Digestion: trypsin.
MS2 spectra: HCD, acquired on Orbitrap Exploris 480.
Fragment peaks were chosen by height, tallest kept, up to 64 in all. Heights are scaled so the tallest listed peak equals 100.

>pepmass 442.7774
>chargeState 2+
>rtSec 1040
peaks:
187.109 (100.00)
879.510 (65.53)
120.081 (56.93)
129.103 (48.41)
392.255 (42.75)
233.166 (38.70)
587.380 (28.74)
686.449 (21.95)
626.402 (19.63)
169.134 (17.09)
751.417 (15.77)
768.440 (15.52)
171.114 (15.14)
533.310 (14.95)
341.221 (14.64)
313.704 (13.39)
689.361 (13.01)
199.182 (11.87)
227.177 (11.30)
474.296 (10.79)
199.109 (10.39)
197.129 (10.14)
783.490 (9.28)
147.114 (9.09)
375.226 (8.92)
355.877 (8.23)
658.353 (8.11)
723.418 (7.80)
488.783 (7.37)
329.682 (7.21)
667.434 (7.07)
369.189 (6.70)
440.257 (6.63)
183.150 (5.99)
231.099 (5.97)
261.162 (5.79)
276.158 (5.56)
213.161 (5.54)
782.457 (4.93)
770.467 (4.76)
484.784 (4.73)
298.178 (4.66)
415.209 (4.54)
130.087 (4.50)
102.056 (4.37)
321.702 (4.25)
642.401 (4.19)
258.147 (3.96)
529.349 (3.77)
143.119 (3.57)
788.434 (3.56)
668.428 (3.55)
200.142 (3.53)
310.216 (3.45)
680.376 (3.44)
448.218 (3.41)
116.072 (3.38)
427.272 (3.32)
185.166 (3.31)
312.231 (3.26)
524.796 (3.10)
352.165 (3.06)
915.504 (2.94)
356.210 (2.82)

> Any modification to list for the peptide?
No, none.

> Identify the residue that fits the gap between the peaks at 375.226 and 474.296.
The spacing comes out at 99.070. That corresponds to valine (V), residue mass 99.068.

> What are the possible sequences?
* TPVLVVEK 99%

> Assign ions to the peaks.
102.056 immonium E | 129.103 y1-H2O | 130.087 y1-NH3 | 147.114 y1 | 171.114 a2 | 199.109 b2 | 258.147 y2-H2O | 276.158 y2 | 298.178 b3 | 310.216 internal-PVL | 312.231 internal-VLV | 375.226 y3 | 392.255 y7(2+) | 474.296 y4 | 587.380 y5 | 686.449 y6

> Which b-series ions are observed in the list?
b2 and b3.

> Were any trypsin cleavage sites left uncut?
Missed sites: 0.

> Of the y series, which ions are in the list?
y1, y2, y3, y4, y5, y6 and y7.

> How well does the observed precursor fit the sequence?
Computed m/z 442.7762, giving +2.7 ppm error.